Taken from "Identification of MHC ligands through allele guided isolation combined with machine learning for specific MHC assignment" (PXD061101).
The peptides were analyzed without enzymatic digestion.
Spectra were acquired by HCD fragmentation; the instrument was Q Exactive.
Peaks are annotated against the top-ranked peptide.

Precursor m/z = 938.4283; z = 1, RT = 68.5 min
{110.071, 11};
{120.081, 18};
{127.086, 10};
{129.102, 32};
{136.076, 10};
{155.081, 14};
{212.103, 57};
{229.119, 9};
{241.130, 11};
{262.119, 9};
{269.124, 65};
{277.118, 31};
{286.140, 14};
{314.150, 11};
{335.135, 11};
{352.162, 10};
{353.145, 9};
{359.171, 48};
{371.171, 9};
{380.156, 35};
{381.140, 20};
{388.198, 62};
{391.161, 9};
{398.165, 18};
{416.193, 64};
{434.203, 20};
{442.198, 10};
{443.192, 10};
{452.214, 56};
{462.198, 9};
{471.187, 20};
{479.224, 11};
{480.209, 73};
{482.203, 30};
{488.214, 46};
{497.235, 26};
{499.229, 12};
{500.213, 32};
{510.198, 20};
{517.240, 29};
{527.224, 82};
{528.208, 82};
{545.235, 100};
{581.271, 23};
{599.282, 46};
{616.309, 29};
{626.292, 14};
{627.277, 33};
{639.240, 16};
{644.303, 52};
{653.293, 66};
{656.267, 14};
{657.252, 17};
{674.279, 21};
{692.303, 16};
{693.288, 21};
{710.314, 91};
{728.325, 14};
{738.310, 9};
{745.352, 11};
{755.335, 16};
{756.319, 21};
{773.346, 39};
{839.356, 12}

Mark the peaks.
y(3)	442.198
y(5)	653.293
y(6)	710.314
y(7)	839.356
b(2)	229.119
b(3)	286.140
b(5)	497.235
b(6)	644.303
b(7)	773.346
y(2)-H2O	277.118
y(6)-H2O	692.303
y(6)-NH3	693.288
b(5)-H2O	479.224
b(5)-NH3	480.209
b(6)-H2O	626.292
b(6)-NH3	627.277
b(7)-H2O	755.335
b(7)-NH3	756.319
a(6)	616.309
a(7)	745.352
int GPN	269.124
int PNF	359.171
int NFE	391.161
int EGPN	398.165
int GPNF	416.193
int PNFE	488.214
imm(F)	120.081

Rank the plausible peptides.
VEGPNFEF
Posterior probability: 99%
Lower-ranked matches: n/a

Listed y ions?
y3, y5, y6 and y7.

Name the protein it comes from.
NADH dehydrogenase [ubiquinone] iron-sulfur protein 8, mitochondrial (NDUFS8, O00217), residues 166 to 173.

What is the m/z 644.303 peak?
m/z 644.303 is assigned as b(6), that is, the first 6 residues (VEGPNF), charge 1+.